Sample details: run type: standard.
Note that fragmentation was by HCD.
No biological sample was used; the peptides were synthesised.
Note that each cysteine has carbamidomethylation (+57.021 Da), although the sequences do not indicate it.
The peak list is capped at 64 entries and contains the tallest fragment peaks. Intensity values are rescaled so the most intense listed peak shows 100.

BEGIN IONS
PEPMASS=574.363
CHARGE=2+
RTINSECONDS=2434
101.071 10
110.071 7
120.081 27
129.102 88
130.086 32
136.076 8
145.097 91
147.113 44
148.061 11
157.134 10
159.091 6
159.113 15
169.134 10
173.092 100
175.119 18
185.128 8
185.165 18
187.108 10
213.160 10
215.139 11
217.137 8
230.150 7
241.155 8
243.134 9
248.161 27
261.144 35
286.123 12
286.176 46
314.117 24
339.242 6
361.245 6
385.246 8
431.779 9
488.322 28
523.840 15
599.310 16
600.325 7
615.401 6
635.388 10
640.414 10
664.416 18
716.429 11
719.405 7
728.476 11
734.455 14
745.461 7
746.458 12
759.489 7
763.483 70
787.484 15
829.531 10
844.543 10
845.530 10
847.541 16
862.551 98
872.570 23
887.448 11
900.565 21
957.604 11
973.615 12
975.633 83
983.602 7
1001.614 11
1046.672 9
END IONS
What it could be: {"TALVVRFLTK": "near certain, 99%"}
Modifications: none
Elemental formula: C54H94N14O13
Calculated mass: 1146.7125 Da
Intensity explained: 75%
Measured neutral mass: 1146.711 Da
Order not fixed by the main ion series: none
Annotation: 173.092 = b2, 862.551 = y7, 145.097 = a2, 129.102 = y1-H2O, 975.633 = y8, 763.483 = y6, 286.176 = b3, 147.113 = y1, 130.086 = y1-NH3, 488.322 = y8++, 120.081 = imm. F, 248.161 = y2, 872.570 = a8, 900.565 = b8, 185.165 = internal-LV-CO, 664.416 = y5, 787.484 = b7, 523.840 = y9++, 746.458 = y6-NH3, 973.615 = a9, 215.139 = internal-LT, 1001.614 = b9, 640.414 = b6, 157.134 = internal-AL-CO, 845.530 = y7-NH3, 844.543 = y7-H2O, 213.160 = internal-LV, 431.779 = y7++, 1046.672 = y9, 385.246 = b4, 185.128 = internal-AL, 983.602 = b9-H2O, 230.150 = y2-H2O, 759.489 = a7, 361.245 = y3